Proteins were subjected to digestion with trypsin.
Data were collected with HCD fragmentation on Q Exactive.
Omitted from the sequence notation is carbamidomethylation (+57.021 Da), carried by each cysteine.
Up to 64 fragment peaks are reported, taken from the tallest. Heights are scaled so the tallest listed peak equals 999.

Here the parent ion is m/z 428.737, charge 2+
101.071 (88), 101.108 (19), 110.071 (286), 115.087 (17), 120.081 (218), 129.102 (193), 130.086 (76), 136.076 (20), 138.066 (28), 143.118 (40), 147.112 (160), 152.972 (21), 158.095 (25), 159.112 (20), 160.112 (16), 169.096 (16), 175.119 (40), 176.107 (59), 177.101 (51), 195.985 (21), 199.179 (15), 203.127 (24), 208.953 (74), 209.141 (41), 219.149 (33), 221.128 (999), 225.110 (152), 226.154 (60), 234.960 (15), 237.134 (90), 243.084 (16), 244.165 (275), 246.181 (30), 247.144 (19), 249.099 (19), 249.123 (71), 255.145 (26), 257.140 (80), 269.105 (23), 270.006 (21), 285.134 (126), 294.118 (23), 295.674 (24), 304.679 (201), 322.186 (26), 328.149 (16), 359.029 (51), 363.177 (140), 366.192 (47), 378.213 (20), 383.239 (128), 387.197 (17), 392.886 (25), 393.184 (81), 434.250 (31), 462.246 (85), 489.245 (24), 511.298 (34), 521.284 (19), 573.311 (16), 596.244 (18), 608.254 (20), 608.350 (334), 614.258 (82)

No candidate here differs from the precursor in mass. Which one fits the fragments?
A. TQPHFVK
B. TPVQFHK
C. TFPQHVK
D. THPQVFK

Answer: C
How many b and y ions match? 3 for A, 3 for B, 8 for C and 2 for D.

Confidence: 0.99
Peak annotations: 147.112: y1, 246.181: y2, 383.239: y3, 511.298: y4, 608.350: y5, 304.679: y5^2, 378.213: y6^2, 249.123: b2, 129.102: y1-H2O, 130.086: y1-NH3, 221.128: a2, 209.141: int. HV-CO, 237.134: int. HV, 363.177: int. PQH, 462.246: int. PQHV, 101.071: imm Q, 101.108: imm K, 110.071: imm H, 120.081: imm F